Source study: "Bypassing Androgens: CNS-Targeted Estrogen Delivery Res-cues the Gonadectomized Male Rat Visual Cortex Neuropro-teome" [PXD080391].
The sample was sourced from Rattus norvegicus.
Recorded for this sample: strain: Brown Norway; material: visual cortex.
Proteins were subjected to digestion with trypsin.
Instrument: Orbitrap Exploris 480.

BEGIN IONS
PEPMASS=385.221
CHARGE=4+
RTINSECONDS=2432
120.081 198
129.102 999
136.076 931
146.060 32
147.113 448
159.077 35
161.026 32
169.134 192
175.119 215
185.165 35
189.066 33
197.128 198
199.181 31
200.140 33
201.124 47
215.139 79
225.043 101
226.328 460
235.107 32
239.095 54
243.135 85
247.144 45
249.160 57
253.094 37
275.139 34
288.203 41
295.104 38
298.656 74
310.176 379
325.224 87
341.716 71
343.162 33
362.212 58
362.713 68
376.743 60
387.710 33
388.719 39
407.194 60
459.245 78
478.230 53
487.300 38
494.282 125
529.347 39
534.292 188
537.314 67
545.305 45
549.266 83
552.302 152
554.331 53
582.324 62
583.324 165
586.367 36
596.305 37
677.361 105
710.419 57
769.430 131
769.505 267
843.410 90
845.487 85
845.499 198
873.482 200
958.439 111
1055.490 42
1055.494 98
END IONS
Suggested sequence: YKDAAKPVIELYK
Posterior probability: 0.99
Other possibilities: none close
PTMs: none | Explained intensity: 49% | Bond coverage: 9 of 12 | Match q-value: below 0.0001 | Source protein: Adenylate kinase 4, mitochondrial (Ak4, Q9WUS0) | Protein's organism: Rattus norvegicus | Residues whose order the peaks leave open: Y1-D3, E10-L11
Identified fragments: 147.113 = y1, 310.176 = y2, 552.302 = y4, 407.194 = b3, 478.230 = b4, 549.266 = b5, 275.139 = b5^2+, 677.361 = b6, 387.710 = b7^2+, 873.482 = b8, 129.102 = y1-H2O, 534.292 = y4-H2O, 845.487 = a8, 769.430 = precursor^2+, 325.224 = internal KPV, 136.076 = imm Y
Probable co-eluting peptide: VPDFSDYRR, 3+, precursor 385.52. Ions: 175.119 = y1, 197.128 = b2, 494.282 = y3, 843.410 = y6, 958.439 = y7, 1055.490 = y8